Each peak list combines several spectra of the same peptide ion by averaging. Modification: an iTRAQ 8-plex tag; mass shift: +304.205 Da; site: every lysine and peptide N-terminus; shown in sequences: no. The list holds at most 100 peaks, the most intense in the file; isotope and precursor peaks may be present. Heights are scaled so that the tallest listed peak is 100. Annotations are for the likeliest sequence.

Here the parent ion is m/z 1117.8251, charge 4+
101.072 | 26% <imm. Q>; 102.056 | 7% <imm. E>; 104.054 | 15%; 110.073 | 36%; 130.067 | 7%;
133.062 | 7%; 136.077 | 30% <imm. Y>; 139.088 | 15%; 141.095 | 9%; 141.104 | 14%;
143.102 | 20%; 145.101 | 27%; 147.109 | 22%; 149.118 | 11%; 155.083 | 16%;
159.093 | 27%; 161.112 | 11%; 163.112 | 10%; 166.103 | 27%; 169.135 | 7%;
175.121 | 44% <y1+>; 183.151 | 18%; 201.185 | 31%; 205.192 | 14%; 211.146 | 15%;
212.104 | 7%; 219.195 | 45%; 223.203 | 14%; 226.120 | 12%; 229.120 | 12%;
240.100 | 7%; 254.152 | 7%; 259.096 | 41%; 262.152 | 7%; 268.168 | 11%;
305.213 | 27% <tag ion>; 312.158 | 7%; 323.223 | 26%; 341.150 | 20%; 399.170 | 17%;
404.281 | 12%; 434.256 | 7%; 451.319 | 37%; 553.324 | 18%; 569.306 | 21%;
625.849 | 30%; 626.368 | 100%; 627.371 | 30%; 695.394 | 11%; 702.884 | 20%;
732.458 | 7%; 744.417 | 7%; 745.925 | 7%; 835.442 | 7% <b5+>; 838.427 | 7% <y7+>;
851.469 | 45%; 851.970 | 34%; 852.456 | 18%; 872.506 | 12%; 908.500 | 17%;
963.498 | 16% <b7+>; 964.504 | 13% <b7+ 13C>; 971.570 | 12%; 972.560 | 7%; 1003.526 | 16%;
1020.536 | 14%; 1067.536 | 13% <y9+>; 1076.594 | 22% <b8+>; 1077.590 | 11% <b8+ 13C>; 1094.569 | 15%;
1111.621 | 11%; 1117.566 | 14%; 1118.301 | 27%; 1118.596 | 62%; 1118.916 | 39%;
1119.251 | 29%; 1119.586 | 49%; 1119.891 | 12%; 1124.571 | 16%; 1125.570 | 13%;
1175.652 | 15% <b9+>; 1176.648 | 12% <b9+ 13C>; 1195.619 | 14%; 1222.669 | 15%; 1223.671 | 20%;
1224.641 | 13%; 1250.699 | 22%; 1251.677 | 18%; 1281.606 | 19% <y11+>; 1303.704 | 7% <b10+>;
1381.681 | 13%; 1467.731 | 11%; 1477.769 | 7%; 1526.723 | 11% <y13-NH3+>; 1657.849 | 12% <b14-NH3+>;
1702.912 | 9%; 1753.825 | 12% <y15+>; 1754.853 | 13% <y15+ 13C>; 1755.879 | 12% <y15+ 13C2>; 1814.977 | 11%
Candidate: SNVTEGALVQN[Deamidated]GQATALATVQQLDPIYVDVTQSSNDFLR, 0.90
Cleavages seen: 10 of 38; Protein match: Multidrug efflux pump subunit AcrA (acrA, P0AE06); Position in protein: 187-225; Taxon: Escherichia coli; Order taken from the database: S1-E5, G6-A7, N11-D24, P25-V28, D29-V30, T31-Q32, S33-L38

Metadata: Species sampled: Escherichia coli. These are HCD spectra.